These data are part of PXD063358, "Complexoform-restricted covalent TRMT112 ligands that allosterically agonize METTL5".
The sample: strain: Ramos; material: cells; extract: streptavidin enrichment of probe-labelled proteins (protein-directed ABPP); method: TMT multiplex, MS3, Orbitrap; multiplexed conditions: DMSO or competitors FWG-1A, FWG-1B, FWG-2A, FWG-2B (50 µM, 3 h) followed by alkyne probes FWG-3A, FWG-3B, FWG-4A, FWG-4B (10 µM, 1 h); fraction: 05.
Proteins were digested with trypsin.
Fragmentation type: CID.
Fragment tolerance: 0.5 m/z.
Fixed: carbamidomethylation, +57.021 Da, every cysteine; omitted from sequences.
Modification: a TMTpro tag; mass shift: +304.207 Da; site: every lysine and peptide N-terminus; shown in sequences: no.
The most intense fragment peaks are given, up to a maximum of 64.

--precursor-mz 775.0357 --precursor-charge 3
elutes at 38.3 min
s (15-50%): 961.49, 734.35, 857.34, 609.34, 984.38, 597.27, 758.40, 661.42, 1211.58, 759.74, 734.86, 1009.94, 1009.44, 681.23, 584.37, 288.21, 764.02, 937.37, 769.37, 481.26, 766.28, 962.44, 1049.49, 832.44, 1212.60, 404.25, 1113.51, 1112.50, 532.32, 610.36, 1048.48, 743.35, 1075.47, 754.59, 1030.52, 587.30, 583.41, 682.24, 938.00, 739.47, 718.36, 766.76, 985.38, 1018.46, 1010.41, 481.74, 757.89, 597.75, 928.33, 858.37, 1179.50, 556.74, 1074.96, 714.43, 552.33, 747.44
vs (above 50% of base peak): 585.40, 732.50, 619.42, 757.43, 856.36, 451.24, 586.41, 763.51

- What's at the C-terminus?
  R, that is, arginine.

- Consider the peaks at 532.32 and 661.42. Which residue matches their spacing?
  gap=129.10; residue=glutamate (E); residue mass=129.04

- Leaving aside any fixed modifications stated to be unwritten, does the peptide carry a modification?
  No, none.

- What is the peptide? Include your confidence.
  VQEGNESYQQSCGTYLR [secure, 99%]

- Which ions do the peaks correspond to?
  y2 288.21
y3 451.24
y4 552.33
y5 609.34
y6 769.37
y7 856.36
y8 984.38
y9 1112.50
y9(2+) 556.74
b1 404.25
b2 532.32
b3 661.42
b4 718.36
b5 832.44
b6 961.49
b7 1048.48
b8 1211.58
b10(2+) 734.35
b14(2+) 937.37
b15(2+) 1018.46
b16(2+) 1075.47
b7-H2O 1030.52
b8-H2O(2+) 597.27
b15-H2O(2+) 1009.44
y7 isotope 857.34
b6 isotope 962.44
y8 isotope 985.38
b8 isotope 1212.60

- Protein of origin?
  B-cell antigen receptor complex-associated protein alpha chain (CD79A, P11912), residues 108 to 124.

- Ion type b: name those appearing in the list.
  b1, b2, b3, b4, b5, b6, b7, b8, b10, b14, b15 and b16.